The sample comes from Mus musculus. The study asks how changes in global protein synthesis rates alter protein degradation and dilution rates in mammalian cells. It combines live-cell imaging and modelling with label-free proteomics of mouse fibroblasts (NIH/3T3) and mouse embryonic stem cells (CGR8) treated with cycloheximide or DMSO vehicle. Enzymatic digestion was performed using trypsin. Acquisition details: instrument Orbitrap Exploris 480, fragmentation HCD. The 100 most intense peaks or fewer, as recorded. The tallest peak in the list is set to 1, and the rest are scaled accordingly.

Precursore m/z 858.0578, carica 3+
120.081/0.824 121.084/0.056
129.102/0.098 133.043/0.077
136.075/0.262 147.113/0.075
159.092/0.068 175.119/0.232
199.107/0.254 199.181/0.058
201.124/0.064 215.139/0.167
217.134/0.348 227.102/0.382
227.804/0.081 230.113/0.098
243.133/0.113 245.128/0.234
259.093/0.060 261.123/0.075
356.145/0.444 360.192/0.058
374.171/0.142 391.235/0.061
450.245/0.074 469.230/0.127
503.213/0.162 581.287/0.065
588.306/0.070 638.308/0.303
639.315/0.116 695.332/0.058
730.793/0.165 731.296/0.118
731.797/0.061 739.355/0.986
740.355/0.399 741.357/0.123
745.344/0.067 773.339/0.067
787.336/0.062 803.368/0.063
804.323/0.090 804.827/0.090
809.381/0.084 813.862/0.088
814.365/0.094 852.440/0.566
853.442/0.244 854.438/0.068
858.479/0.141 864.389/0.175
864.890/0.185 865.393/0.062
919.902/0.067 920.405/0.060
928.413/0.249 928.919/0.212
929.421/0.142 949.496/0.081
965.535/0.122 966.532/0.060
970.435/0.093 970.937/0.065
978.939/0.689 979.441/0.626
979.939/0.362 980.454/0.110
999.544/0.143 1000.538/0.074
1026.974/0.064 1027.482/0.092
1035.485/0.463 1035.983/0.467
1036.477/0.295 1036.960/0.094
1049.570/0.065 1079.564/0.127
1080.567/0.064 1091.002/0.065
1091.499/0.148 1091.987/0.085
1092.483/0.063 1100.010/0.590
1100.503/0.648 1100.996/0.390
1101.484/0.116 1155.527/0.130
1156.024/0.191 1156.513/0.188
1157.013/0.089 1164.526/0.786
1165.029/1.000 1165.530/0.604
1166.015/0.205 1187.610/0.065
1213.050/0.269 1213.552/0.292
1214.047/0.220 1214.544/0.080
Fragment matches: nothing assigned
Candidate: no peptide assigned
Precursor neutral mass: 2571.152 Da